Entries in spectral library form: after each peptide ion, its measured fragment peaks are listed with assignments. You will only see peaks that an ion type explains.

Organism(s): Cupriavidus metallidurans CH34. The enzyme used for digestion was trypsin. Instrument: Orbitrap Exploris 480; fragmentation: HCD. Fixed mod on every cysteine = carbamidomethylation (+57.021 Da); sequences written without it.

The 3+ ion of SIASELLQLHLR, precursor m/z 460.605
173.128	100 [a2]
175.119	28 [y1]
199.072	11 [internal-SE-H2O]
201.125	14 [b2]
217.083	11 [internal-SE]
425.265	15 [y3]
538.338	16 [y4]
666.407	29 [y5]
779.491	20 [y6]
892.564	11 [y7]
P(correct): 99%

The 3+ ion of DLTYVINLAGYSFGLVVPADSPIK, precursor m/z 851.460
183.149	10 [internal-PI-CO]
185.129	4 [internal-LA]
185.165	4 [internal-VI-CO]
197.129	5 [internal-VP]
200.140	4 [internal-IN-CO]
201.123	29 [a2]
211.143	6 [internal-PI]
213.159	4 [internal-VI]
215.139	4 [internal-LT]
228.134	11 [internal-IN]
229.118	17 [b2]
237.124	7 [internal-TY-CO]
242.149	13 [internal-LAG]
265.118	7 [internal-TY]
270.181	5 [internal-GLV]
284.123	5 [internal-PAD]
292.129	7 [internal-AGY]
312.155	26 [b3-H2O]
318.183	4 [internal-FGL]
327.202	4 [internal-VIN]
330.166	17 [b3]
357.250	21 [y3]
364.200	12 [y7++]
371.154	8 [internal-PADS]
444.282	22 [y4]
475.217	18 [b4-H2O]
493.226	6 [b4]
559.312	6 [y5]
564.304	4 [a5]
574.284	5 [b5-H2O]
592.297	12 [b5]
630.346	6 [y6]
705.384	4 [b6]
709.389	6 [y7-H2O]
727.398	100 [y7]
802.406	4 [b7-NH3]
809.442	13 [y8-NH3]
826.465	40 [y8]
925.536	26 [y9]
932.511	6 [b8]
1038.619	6 [y10]
1095.646	14 [y11]
1242.699	5 [y12]
1329.742	5 [y13]
P(correct): 99%